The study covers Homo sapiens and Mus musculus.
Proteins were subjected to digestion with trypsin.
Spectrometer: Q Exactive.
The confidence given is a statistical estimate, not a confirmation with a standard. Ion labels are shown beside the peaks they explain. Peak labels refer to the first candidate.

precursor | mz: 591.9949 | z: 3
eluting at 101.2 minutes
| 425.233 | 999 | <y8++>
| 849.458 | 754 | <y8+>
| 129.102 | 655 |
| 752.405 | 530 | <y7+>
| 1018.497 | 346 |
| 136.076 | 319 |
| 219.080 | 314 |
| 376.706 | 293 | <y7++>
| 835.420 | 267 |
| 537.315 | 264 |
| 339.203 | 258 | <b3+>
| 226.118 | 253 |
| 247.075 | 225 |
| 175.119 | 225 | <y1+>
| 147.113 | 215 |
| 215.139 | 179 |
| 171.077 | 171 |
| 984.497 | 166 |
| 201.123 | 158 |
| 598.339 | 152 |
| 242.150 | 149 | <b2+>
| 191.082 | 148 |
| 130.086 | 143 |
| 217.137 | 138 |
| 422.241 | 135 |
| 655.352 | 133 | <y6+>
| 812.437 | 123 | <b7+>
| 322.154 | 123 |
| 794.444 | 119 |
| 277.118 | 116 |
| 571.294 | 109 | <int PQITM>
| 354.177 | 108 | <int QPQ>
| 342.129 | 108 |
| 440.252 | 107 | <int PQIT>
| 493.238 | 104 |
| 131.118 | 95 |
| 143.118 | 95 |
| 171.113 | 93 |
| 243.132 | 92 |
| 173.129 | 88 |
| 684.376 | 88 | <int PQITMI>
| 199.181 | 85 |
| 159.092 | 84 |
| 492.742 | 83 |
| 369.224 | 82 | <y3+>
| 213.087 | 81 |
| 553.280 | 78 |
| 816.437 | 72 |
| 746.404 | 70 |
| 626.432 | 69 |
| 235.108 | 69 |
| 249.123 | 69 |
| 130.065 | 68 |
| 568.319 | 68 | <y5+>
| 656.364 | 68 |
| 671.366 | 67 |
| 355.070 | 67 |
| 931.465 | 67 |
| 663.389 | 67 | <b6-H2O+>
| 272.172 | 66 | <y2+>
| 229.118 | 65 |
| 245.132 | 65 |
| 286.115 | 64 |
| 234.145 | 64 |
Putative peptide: LQPQITMIPPSAQPPR (near certain)
Chemical formula: C79H132N22O22S; Calculated mass: 1772.9607 Da; Share of listed intensity explained: 39%; Bonds covered: 10 of 15; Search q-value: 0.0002; Stretches of unproven order: L1-Q2, Q4-M7, A12-Q13